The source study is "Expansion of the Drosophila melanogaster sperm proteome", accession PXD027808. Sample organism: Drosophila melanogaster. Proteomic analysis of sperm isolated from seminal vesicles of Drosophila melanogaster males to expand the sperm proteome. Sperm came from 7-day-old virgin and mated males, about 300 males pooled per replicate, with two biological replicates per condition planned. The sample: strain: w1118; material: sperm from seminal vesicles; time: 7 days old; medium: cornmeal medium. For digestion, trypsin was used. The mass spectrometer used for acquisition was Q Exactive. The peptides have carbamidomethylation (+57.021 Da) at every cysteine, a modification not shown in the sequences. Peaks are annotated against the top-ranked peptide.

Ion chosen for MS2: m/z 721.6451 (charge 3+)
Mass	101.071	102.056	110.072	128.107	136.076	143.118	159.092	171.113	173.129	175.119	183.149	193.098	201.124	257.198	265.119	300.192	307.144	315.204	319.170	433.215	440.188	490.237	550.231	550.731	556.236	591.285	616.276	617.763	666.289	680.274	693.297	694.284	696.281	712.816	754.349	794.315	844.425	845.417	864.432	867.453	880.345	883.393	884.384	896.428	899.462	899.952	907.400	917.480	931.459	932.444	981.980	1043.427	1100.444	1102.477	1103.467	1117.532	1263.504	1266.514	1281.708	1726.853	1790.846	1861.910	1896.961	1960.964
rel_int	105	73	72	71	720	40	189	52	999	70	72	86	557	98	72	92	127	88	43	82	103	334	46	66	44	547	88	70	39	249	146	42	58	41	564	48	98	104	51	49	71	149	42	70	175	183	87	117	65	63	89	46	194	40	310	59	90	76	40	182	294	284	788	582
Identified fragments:
175.119 → y1 +R
319.170 → y3 +SG
433.215 → y4 +N
490.237 → y5 +G
591.285 → y6 +T
754.349 → y7 +Y
883.393 → y8 +E
1103.467 → y10 +GY
556.236 → b5-H2O
693.297 → b6-H2O
694.284 → b6-NH3
440.188 → b7-H2O 2+
1043.427 → b8-NH3
1100.444 → b9-NH3
550.231 → b9-H2O 2+
550.731 → b9-NH3 2+
1263.504 → b10-NH3
696.281 → b11-H2O 2+
101.071 → a1
102.056 → immonium E
110.072 → immonium H
136.076 → immonium Y
159.092 → immonium W
Proposed sequence: QTNTEHWYGYEYTGNSGR (99%)
Monoisotopic mass: 2161.9090 Da | Precursor error: +2.1 ppm | Cleavages seen: 8 of 17 | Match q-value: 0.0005 | Neutral mass: 2161.913 Da